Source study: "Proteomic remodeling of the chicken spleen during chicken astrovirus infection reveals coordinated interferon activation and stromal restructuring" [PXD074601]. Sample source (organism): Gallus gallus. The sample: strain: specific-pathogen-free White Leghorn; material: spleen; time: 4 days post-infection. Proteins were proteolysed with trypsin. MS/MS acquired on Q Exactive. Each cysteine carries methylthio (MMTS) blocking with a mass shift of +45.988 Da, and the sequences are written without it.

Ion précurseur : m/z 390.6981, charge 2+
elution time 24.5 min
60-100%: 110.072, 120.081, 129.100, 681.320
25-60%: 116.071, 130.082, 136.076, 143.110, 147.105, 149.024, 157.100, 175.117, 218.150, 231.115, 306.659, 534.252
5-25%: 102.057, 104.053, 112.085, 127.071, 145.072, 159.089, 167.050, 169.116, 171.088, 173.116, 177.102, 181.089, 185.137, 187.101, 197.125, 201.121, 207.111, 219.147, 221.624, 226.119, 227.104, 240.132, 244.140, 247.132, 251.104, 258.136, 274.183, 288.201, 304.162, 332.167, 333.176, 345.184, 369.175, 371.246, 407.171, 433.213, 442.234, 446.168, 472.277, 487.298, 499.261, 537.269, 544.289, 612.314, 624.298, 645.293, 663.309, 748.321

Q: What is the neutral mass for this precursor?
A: Using (m/z − 1.00728) × 2, the mass is 779.382 Da.

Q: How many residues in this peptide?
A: A total of 8 residues.

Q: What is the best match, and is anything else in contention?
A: VGSGFDAK (very high)

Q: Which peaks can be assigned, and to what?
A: y(2) at 218.150 | y(3) at 333.176 | y(5) at 537.269 | y(6) at 624.298 | y(7) at 681.320 | y(2)-NH3 at 201.121 | y(7)-H2O at 663.309 | b(3)-H2O at 226.119 | a(2) at 129.100 | imm(F) at 120.081

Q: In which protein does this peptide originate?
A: Succinate-semialdehyde dehydrogenase (ALDH5A1, A0A1D5PFY7), residues 383 to 390.